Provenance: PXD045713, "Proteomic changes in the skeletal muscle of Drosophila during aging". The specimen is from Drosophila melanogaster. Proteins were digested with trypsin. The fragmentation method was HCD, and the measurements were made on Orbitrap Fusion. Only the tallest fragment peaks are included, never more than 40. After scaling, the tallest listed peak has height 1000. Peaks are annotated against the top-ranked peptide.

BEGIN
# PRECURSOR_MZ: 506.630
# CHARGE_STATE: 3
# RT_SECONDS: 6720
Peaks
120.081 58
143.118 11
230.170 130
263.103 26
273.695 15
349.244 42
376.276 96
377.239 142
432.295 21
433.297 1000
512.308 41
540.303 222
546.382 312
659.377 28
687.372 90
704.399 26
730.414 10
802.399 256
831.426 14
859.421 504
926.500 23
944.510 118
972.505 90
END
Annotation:
mz,ion
120.081,immonium F
230.170,tag ion
263.103,FD internal
273.695,y_3^2
349.244,a_1
376.276,y_1
377.239,b_1
433.297,y_2
512.308,a_2
540.303,b_2
546.382,y_3
659.377,a_3
687.372,b_3
802.399,b_4
831.426,a_5
859.421,b_5
944.510,a_6
972.505,b_6
Best candidate: [+229.1629]-FYFDGLIGK[+229.1629]
ID confidence: 99%
Elemental formula: C69[13C]8H114N12[15N]2O17 | Theoretical neutral mass: 1516.8695 Da | Explained intensity: 97% | Bond coverage: 8 of 8 | Protein match: Bent, isoform F (bt, D1YSG0) | Residues the ladder does not order: none